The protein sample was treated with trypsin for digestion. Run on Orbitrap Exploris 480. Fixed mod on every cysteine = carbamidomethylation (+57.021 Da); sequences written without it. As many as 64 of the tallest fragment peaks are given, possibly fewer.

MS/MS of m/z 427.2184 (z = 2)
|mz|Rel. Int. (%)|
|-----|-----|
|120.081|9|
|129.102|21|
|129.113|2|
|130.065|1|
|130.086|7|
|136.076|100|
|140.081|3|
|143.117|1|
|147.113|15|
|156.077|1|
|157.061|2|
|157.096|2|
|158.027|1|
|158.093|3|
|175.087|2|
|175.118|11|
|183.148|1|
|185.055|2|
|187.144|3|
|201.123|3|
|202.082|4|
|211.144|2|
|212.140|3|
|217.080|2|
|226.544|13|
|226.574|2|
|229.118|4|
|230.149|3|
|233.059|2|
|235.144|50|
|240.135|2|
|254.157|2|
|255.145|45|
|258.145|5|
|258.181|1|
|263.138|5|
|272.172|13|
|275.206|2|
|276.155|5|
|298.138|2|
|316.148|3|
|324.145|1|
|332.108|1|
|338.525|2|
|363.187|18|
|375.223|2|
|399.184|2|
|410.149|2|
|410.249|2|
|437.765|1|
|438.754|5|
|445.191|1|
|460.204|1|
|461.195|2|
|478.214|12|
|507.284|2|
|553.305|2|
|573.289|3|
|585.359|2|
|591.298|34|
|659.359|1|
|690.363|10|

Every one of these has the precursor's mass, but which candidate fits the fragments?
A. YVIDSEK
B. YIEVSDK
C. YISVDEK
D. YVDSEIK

A, which is YVIDSEK. Matched fragment ions of the b and y series: 7 for A, 2 for B, 3 for C and 4 for D.

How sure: very high, 99%
Ion assignments:
y1 +K	147.113
y2 +E	276.155
y3 +S	363.187
y4 +D	478.214
y5 +I	591.298
y6 +V	690.363
b2 +YV	263.138
y1-H2O	129.102
y1-NH3	130.086
y2-H2O	258.145
y4-H2O	460.204
y5-H2O	573.289
a2	235.144
internal ID-CO	201.123
internal SE	217.080
internal ID	229.118
internal IDS-H2O	298.138
internal IDS	316.148
internal DSE	332.108
internal IDSE	445.191
imm. Y	136.076